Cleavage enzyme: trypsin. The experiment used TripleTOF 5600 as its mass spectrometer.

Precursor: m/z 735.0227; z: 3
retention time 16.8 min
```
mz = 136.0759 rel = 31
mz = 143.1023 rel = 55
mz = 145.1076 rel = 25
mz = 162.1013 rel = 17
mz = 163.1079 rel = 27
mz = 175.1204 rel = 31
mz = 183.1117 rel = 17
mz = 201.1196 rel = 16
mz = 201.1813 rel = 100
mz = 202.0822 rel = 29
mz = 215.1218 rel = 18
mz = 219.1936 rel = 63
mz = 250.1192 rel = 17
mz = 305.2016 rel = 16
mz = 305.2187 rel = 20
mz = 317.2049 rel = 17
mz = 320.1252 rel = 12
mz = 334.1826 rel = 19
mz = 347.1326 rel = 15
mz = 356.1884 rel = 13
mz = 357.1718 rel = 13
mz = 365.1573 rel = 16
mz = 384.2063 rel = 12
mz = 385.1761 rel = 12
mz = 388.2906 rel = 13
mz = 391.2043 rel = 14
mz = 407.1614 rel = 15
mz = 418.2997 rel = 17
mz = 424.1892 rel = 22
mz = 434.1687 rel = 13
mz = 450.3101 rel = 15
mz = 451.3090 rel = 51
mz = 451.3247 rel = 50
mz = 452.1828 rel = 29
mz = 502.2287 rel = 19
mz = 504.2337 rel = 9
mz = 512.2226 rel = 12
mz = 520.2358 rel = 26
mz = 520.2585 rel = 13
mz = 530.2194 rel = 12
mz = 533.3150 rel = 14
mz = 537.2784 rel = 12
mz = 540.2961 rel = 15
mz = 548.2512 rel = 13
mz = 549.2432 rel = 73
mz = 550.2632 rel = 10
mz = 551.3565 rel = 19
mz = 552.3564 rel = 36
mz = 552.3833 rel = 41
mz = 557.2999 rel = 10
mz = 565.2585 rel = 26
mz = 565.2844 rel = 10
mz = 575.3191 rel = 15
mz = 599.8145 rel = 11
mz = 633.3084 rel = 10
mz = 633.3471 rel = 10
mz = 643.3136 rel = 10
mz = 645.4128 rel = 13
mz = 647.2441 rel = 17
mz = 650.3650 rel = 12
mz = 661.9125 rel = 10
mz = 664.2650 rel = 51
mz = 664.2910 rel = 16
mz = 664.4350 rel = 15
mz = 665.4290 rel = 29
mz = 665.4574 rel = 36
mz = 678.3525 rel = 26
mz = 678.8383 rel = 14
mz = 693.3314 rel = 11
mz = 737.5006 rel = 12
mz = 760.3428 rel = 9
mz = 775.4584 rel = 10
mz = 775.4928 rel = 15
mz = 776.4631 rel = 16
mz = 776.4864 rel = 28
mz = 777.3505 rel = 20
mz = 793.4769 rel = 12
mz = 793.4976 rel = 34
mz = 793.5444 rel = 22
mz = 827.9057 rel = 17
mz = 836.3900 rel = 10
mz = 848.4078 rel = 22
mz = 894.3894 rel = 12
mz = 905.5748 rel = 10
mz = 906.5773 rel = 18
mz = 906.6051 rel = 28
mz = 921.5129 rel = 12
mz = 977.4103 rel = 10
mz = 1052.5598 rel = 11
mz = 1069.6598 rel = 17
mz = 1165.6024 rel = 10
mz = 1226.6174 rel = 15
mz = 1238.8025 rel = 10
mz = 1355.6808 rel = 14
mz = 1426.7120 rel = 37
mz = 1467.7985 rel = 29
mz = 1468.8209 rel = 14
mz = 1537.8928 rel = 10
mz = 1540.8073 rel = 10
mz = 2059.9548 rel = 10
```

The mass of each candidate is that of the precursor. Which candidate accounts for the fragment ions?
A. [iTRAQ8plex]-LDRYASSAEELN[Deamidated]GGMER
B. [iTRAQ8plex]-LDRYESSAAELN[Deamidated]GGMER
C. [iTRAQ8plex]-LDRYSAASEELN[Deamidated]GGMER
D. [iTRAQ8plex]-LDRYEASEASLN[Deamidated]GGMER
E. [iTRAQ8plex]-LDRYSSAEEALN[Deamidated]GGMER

E: [iTRAQ8plex]-LDRYSSAEEALN[Deamidated]GGMER. Tally of matched b and y ions: 8 for A, 9 for B, 8 for C, 9 for D and 12 for E.

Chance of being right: 0.99
Annotation: y_1 at 175.12; y_5 at 549.24; y_6 at 664.27; y_7 at 777.35; y_8 at 848.41; b_1 at 418.30; b_2 at 533.32; b_8 at 1226.62; b_9 at 1355.68; b_9^2 at 678.35; b_10 at 1426.71; b_12^2 at 827.91; y_6-NH3 at 647.24; y_7-NH3 at 760.34; b_5-H2O at 921.51; b_7-H2O^2 at 540.30; imm(Y) at 136.08